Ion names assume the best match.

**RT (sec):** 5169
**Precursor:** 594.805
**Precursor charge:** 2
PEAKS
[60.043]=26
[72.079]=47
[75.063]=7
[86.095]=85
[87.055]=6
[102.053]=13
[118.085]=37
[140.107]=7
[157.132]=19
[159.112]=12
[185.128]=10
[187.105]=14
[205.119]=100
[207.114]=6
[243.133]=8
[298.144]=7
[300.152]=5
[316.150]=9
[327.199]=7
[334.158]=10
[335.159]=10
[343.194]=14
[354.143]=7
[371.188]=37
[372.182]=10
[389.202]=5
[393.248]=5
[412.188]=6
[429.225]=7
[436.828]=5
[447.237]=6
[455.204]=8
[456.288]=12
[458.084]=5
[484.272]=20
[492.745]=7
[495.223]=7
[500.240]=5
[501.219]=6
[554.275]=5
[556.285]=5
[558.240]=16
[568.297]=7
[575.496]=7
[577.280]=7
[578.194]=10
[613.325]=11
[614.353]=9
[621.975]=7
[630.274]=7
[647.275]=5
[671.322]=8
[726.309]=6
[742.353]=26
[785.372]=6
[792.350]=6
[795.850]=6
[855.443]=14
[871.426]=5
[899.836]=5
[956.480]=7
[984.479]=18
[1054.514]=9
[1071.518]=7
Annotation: 118.09: y1 +V | 205.12: y2 +S | 334.16: y3 +E | 447.24: y4 +L | 185.13: b2 +IA | 300.15: b3 +D | 371.19: b4 +A | 484.27: b5 +L | 613.33: b6 +E | 742.35: b7 +E | 855.44: b8 +L | 984.48: b9 +E | 1071.52: b10 +S | 187.11: y2-H2O | 316.15: y3-H2O | 429.23: y4-H2O | 871.43: y8-H2O | 157.13: a2 | 343.19: a4 | 956.48: a9 | 243.13: internal LE | 60.04: imm S | 72.08: imm V | 86.10: imm L/I | 102.05: imm E
Best match: IADALEELESV
Estimated confidence: near certain, 99%
Molecular formula: C51H85N11O21
Calculated mass: 1187.5921 Da
Explained intensity: 67%
Protein: Preprotein translocase subunit TatA (HFX_0693, I3R2F6)
Taxon: Haloferax mediterranei
Precursor neutral mass: 1187.595 Da
Order taken from the database: I1-A2

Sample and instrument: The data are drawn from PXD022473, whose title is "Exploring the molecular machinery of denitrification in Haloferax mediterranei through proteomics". The sample is from Haloferax mediterranei ATCC 33500. The protein sample was treated with trypsin for digestion. Fragmentation used: CID.